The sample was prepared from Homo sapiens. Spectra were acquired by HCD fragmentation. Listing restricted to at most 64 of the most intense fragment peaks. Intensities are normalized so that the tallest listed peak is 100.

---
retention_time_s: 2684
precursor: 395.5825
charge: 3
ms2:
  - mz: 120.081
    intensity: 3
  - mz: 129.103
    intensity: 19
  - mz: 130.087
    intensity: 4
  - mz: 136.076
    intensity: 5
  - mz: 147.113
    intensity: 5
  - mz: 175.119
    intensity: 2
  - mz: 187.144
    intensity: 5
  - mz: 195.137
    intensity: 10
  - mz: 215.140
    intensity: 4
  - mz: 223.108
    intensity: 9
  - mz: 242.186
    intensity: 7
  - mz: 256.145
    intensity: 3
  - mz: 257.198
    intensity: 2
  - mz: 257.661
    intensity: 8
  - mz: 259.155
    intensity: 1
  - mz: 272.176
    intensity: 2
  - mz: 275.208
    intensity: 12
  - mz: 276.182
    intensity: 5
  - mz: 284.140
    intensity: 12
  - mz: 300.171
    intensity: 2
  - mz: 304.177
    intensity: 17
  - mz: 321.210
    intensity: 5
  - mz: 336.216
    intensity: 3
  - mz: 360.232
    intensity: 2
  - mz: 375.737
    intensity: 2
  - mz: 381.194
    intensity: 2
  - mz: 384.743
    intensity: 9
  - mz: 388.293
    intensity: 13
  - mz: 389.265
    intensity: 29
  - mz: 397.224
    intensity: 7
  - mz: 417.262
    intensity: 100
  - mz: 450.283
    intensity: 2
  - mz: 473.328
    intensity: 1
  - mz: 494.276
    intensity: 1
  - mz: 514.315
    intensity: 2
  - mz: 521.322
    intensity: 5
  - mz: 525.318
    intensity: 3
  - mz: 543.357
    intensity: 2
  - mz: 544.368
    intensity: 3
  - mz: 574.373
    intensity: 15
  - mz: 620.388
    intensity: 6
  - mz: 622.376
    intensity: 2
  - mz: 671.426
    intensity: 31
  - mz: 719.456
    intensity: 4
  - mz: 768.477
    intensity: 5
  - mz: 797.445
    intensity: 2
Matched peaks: 147.113: y1 +K | 275.208: y2 +K | 388.293: y3 +L | 574.373: y4 +W | 671.426: y5 +P | 336.216: y5^2 | 768.477: y6 +P | 384.743: y6^2 | 304.177: b2 +RF | 417.262: b3 +I | 514.315: b4 +P | 257.661: b4^2 | 797.445: b6 +PW | 129.103: y1-H2O | 130.087: y1-NH3 | 257.198: y2-H2O | 276.182: a2 | 389.265: a3 | 242.186: int. LK | 256.145: int. PW-CO | 272.176: int. WL-CO | 284.140: int. PW | 300.171: int. WL | 381.194: int. PPW | 397.224: int. PWL | 494.276: int. IPPW | 525.318: int. PWLK | 622.376: int. PPWLK | 120.081: imm(F)
Rank 1: RFIPPWLKK (confident)
Formula: C60H93N15O10 | Calculated monoisotopic mass: 1183.7230 Da | Precursor error: +2.3 ppm | Cleavages seen: 7 of 8 | From protein: Band 4.1-like protein 2 (EPB41L2, O43491) | Residues: 76-84 | Taxon: Homo sapiens | Measured neutral mass: 1183.726 Da | Order not shown by the fragments: R1-F2